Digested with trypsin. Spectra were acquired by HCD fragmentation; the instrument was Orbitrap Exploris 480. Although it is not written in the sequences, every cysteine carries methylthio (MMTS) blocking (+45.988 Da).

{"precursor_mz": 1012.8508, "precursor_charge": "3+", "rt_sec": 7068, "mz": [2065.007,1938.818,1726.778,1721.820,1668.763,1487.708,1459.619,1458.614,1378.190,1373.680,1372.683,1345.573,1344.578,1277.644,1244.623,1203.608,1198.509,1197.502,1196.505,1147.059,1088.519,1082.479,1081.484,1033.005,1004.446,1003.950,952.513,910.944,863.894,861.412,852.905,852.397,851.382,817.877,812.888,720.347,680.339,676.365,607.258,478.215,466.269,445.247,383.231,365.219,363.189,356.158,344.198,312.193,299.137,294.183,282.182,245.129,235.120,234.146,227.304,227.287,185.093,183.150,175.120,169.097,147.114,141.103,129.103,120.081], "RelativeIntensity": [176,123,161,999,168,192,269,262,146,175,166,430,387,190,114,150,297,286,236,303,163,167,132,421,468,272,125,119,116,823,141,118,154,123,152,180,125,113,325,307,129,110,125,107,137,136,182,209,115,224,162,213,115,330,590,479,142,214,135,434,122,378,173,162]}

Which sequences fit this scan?
APITTFIVEPFVPHDQEYYLSIVSDR, confident

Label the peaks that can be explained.
y(1) at 175.120 | y(6) at 676.365 | y(8) at 952.513 | y(10) at 1244.623 | y(11) at 1372.683 | y(12) at 1487.708 | y(13)++ at 812.888 | y(14) at 1721.820 | y(14)++ at 861.412 | y(15)++ at 910.944 | y(17) at 2065.007 | y(17)++ at 1033.005 | y(19)++ at 1147.059 | y(20)++ at 1203.608 | y(23)++ at 1378.190 | b(2) at 169.097 | b(3) at 282.182 | b(4) at 383.231 | y(14)-NH3++ at 852.905 | y(18)-H2O++ at 1088.519 | b(4)-H2O at 365.219 | b(5)-H2O at 466.269 | a(2) at 141.103 | internal-PH at 235.120 | internal-PF at 245.129 | internal-PIT-H2O at 294.183 | internal-PIT at 312.193 | internal-PFV at 344.198 | imm(F) at 120.081 | y(11) isotope at 1373.680

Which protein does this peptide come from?
ATP-citrate synthase alpha chain protein 3 (ACLA-3, O80526), residues 100 to 125 (other genes whose proteins hold it: 3).

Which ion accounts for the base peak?
At m/z 1721.820: y(14), corresponding to the last 14 residues (PHDQEYYLSIVSDR), charge 1+.

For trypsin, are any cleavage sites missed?
Count: 0.